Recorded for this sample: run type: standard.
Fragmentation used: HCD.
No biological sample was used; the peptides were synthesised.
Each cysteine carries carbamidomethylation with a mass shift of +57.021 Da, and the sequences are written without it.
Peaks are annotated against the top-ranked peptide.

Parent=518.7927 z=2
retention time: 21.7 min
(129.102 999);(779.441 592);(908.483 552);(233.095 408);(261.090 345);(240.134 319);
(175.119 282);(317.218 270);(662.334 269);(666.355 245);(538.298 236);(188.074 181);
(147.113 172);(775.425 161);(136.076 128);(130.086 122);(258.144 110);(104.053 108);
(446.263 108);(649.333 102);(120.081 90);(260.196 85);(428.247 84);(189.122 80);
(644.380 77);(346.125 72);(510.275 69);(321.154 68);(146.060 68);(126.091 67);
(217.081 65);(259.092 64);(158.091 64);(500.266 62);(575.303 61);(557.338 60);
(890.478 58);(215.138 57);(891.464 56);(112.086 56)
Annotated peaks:
imm R-NH3 112.086
imm Y 136.076
y1-NH3 158.091
y1 175.119
b2-H2O 240.134
b2 258.144
y2-NH3 321.154
precursor-NH3++ 510.275
y4 538.298
y5-NH3 649.333
y5 666.355
y6 779.441
y7-H2O 890.478
y7-NH3 891.464
y7 908.483
Leading candidate: KELQSLYR 0.99
Monoisotopic mass: 1035.5713 Da; Precursor mass error: -0.4 ppm; Bond coverage: 5 of 7; Measured neutral mass: 1035.571 Da; Stretches of unproven order: S5-Y7